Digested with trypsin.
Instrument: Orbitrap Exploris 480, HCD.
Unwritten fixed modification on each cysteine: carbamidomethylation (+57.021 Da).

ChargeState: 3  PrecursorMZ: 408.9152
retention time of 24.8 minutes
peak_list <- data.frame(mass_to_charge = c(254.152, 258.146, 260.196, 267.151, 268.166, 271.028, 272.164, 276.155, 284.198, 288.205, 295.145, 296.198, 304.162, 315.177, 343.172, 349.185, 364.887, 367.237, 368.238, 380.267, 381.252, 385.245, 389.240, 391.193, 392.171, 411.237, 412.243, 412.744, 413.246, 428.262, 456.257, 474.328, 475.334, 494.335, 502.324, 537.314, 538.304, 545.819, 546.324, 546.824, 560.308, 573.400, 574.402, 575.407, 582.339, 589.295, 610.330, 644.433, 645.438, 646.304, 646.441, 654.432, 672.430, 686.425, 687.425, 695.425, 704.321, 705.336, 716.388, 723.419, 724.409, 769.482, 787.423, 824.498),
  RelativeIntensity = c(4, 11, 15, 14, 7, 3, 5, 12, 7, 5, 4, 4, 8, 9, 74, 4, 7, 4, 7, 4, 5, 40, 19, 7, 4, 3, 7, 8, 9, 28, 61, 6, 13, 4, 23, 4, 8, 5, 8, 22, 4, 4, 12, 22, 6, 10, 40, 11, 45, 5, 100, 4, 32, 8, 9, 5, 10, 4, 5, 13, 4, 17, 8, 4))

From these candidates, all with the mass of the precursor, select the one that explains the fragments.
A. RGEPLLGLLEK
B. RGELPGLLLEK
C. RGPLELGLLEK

B, RGELPGLLLEK. Matched b and y ion counts: 6 for A, 10 for B and 5 for C.

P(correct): 99%
What each peak is: 343.172 b3, 456.257 b4, 610.330 b6, 385.245 y7²⁺, 672.430 y6, 428.262 a4, 502.324 y4, 389.240 y3, 769.482 y7, 723.419 b7, 276.155 y2, 258.146 y2-H2O, 315.177 a3, 268.166 internal LPG, 284.198 internal GLL, 582.339 a6, 695.425 a7, 381.252 internal LPGL, 494.335 internal PGLLL